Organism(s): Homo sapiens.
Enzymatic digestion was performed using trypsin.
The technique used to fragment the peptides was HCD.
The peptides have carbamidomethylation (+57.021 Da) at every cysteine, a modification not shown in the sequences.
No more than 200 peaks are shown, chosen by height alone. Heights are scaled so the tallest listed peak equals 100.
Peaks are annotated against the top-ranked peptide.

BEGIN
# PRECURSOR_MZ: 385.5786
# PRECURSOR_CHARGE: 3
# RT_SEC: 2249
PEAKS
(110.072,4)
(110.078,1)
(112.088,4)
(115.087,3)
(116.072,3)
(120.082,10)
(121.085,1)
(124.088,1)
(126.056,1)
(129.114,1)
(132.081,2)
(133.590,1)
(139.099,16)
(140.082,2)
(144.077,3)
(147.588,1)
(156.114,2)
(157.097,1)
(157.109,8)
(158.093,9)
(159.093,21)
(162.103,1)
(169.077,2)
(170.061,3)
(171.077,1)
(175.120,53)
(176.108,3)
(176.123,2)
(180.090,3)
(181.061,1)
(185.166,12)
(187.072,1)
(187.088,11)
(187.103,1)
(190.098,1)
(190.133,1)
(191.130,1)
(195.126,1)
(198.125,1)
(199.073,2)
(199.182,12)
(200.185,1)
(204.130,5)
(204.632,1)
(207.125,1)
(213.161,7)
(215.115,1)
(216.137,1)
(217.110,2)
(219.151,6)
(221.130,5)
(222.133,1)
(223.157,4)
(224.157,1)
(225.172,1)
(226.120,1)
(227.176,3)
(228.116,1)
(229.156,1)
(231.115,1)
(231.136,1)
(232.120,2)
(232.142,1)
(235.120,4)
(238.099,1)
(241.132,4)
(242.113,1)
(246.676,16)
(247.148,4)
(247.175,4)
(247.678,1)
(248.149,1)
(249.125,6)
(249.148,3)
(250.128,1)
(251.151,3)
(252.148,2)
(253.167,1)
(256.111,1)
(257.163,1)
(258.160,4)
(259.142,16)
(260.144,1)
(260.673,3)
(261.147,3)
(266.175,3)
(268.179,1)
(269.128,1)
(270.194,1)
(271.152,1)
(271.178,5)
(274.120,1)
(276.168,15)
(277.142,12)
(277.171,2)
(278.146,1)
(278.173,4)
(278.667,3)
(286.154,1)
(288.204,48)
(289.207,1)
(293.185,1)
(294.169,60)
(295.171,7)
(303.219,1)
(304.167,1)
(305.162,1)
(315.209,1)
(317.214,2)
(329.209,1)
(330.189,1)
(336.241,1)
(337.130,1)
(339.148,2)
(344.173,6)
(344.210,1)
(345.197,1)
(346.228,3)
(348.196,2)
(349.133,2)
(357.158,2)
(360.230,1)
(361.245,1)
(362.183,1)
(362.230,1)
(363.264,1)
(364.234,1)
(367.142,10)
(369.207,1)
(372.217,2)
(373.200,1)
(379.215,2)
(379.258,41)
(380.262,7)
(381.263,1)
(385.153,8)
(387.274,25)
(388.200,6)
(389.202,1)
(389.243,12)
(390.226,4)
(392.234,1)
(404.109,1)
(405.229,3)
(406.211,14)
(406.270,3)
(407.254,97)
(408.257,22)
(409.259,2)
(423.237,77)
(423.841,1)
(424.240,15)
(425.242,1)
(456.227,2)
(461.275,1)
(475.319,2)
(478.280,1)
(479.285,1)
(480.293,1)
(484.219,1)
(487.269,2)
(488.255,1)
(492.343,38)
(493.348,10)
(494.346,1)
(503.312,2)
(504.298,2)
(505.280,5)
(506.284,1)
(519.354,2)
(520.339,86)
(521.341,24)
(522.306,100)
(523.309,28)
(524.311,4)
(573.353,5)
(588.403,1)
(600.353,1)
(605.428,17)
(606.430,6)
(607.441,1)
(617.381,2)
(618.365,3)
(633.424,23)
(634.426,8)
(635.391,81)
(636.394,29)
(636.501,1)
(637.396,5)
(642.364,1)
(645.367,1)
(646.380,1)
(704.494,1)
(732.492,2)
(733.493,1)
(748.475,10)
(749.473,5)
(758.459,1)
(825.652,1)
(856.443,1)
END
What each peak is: 110.072 imm. H, 112.088 imm. R-NH3, 120.082 imm. F, 121.085 imm. F M+1, 129.114 a1, 147.588 b2 2+, 157.109 y1-H2O, 158.093 y1-NH3, 175.120 y1, 176.123 y1 M+1, 185.166 internal-IV-CO, 195.126 b3-H2O 2+, 199.182 internal-II-CO, 200.185 internal-II-CO M+1, 204.130 b3 2+, 204.632 b3 2+ M+1, 213.161 internal-IV, 219.151 internal-VF-CO, 221.130 internal-FT-CO, 222.133 internal-FT-CO M+1, 223.157 internal-HI-CO, 227.176 internal-II, 231.115 internal-FT-H2O, 247.148 internal-VF, 248.149 internal-VF M+1, 249.125 internal-FT, 250.128 internal-FT M+1, 251.151 internal-HI, 258.160 y2-H2O, 259.142 y2-NH3, 260.144 y2-NH3 M+1, 260.673 b4 2+, 266.175 a2, 276.168 y2, 277.142 b2-NH3, 277.171 y2 M+1, 278.146 b2-NH3 M+1, 294.169 b2, 295.171 b2 M+1, 317.214 b5 2+, 348.196 internal-VFT, 360.230 internal-IVF, 364.234 internal-HII, 379.258 a3, 380.262 a3 M+1, 381.263 a3 M+2, 389.243 b3-H2O, 390.226 b3-NH3, 405.229 y3-H2O, 406.211 y3-NH3, 407.254 b3, 408.257 b3 M+1, 409.259 b3 M+2, 423.237 y3, 424.240 y3 M+1, 425.242 y3 M+2, 492.343 a4, 493.348 a4 M+1, 494.346 a4 M+2, 503.312 b4-NH3, 504.298 y4-H2O, 505.280 y4-NH3, 506.284 y4-NH3 M+1, 520.339 b4, 521.341 b4 M+1, 522.306 y4, 523.309 y4 M+1, 524.311 y4 M+2, 605.428 a5, 606.430 a5 M+1, 617.381 y5-H2O, 618.365 y5-NH3, 633.424 b5, 634.426 b5 M+1, 635.391 y5, 636.394 y5 M+1, 637.396 y5 M+2, 704.494 a6, 732.492 b6, 733.493 b6 M+1, 748.475 y6, 749.473 y6 M+1
Candidate: RHIIIVFTR
Conf.: firm
Alternatives: n/a
Elemental formula: C54H91N17O11
Monoisotopic mass: 1153.7084 Da
Mass error: +4.8 ppm
From protein: GTPase IMAP family member 8 (GIMAP8, Q8ND71)
Location: 127-135
Taxon: Homo sapiens
Precursor neutral mass: 1153.714 Da
Stretches of unproven order: R1-H2